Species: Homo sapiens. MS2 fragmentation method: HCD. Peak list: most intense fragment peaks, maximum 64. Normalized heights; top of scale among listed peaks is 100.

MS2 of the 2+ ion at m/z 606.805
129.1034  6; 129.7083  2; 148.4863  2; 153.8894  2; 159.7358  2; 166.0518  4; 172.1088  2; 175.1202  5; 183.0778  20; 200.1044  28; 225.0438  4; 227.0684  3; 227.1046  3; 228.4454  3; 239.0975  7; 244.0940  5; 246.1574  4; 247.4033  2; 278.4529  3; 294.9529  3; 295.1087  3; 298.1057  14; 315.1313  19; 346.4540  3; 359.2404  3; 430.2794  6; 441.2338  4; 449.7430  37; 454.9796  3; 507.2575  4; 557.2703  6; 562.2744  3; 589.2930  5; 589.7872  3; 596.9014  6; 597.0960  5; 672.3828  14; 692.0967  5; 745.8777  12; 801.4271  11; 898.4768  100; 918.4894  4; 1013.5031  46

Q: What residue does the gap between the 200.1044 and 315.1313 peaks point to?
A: Observed difference: 115.0269. Matching residue: aspartate (D). Residue mass: 115.0269.

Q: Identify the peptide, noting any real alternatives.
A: AQDPENQALAR (0.99)

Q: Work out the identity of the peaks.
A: 175.1202 is y1; 246.1574 is y2; 359.2404 is y3; 430.2794 is y4; 672.3828 is y6; 801.4271 is y7; 898.4768 is y8; 449.7430 is y8++; 1013.5031 is y9; 507.2575 is y9++; 200.1044 is b2; 315.1313 is b3; 441.2338 is y8-NH3++; 562.2744 is y10-H2O++; 183.0778 is b2-NH3; 298.1057 is b3-NH3; 172.1088 is a2; 227.1046 is internal PE; 244.0940 is internal QD

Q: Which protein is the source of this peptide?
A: Ribonuclease P protein subunit p21 (RPP21, Q9H633), residues 26 to 36.

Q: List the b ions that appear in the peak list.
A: b2 and b3.